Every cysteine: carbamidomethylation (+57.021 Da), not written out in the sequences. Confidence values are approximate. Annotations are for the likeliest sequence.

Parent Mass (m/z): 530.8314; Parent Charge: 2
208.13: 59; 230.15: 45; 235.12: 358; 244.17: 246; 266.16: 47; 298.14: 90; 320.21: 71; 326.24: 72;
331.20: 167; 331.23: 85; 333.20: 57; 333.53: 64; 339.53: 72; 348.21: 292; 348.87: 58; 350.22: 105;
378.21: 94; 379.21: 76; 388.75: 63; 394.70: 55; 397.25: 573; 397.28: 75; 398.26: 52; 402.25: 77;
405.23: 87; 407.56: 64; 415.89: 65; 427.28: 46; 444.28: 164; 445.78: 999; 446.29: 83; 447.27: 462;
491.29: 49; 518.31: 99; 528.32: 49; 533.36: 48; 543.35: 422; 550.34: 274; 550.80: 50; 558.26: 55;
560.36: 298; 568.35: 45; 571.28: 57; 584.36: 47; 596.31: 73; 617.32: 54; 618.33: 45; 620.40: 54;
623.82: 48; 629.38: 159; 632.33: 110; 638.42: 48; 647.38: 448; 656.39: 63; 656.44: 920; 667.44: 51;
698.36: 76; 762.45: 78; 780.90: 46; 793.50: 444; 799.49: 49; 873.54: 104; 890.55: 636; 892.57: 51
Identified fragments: 244.17 y2 +PK | 331.20 y3 +S | 444.28 y4 +I | 543.35 y5 +V | 656.44 y6 +L | 793.50 y7 +H | 397.25 y7++ | 890.55 y8 +P | 445.78 y8++ | 405.23 b4 | 518.31 b5 +L | 638.42 y6-H2O | 320.21 y6-NH3++ | 799.49 b8-H2O | 235.12 int(PH) | 326.24 int(LVI) | 348.21 int(PHL) | 350.22 int(HLV) | 447.27 int(VPHL) | 560.36 int(PHLVI)
Sequence: AVPHLVISPK - 99%
Theoretical neutral mass: 1059.6441 Da
Mass error: +3.9 ppm
Matched intensity: 65%
Bonds covered: 7 of 9
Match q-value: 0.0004
Measured neutral mass: 1059.648 Da
Order not shown by the fragments: A1-V2, P9-K10

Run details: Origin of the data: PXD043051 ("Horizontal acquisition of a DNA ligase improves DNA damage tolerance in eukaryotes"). Taxon: Adineta vaga. Sample details: material: whole animal soluble protein extract. Enzyme used for proteolysis: trypsin. Acquired on timsTOF Pro.